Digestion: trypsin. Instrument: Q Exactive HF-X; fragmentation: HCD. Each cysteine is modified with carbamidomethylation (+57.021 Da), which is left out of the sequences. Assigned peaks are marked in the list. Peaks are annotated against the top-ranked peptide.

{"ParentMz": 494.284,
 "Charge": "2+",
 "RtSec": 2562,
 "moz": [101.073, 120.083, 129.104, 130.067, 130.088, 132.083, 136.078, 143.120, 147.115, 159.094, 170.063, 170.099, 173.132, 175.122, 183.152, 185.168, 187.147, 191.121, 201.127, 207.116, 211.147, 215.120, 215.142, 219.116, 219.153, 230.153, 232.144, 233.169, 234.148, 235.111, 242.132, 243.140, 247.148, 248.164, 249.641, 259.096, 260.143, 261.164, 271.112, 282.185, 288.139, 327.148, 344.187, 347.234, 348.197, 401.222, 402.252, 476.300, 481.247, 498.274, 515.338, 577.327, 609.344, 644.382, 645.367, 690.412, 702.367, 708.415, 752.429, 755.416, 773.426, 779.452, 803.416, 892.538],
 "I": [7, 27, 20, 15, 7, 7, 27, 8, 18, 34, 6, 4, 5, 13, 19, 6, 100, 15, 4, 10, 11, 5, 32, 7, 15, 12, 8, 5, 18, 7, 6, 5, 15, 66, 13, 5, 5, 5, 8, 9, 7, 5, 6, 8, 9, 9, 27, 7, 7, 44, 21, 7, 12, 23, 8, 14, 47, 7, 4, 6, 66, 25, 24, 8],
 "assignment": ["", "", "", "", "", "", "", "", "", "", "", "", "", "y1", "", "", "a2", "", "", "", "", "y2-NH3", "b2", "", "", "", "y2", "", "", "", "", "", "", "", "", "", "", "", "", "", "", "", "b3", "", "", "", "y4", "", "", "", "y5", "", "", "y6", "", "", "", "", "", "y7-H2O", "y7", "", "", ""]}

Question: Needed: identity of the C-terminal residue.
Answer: Residue: arginine (R).

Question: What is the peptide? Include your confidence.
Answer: TLEEIGIGR (high)

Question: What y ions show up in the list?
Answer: y1, y2, y4, y5, y6 and y7.

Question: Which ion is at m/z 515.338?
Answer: Ion: y5. m/z: 515.338. Corresponds to the last 5 residues (IGIGR), charge 1+.

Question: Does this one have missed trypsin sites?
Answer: There are none.

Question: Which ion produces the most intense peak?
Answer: m/z 187.147 is identified as a2, representing the first 2 residues (TL), charge 1+, minus CO.